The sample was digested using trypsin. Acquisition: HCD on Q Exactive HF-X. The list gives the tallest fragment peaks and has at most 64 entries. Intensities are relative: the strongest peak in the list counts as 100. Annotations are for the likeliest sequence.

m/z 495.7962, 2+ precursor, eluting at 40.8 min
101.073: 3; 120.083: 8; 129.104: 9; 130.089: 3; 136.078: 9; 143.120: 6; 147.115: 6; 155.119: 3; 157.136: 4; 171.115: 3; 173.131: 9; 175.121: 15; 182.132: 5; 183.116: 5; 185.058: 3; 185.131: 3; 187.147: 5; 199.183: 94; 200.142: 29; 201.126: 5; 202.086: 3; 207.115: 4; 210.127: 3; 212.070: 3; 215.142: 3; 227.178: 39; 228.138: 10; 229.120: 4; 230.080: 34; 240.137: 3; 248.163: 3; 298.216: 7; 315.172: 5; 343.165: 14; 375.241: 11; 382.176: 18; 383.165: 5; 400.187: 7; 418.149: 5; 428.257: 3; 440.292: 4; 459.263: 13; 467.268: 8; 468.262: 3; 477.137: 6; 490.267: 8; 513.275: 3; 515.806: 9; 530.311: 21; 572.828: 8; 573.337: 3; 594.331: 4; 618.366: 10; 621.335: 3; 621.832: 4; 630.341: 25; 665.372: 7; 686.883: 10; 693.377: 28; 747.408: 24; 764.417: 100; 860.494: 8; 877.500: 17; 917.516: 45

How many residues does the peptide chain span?
9 residues.

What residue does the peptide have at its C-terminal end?
Residue: arginine (R).

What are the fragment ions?
y(1) (175.12), y(5) (530.31), y(6) (693.38), y(7) (764.42), y(8) (877.50), b(2) (227.18), b(3) (298.22), a(2) (199.18), internal LA-CO (157.14), internal LA (185.13), imm Y (136.08)

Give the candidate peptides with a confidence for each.
ILAYGNAIR (99%)
Apparently also in the isolation window: IIDNIGIEKDTVR, 3+, precursor 495.95. Ions: y(3) (375.24), y(4) (490.27), y(5) (618.37), y(6) (747.41), y(7) (860.49), y(8) (917.52)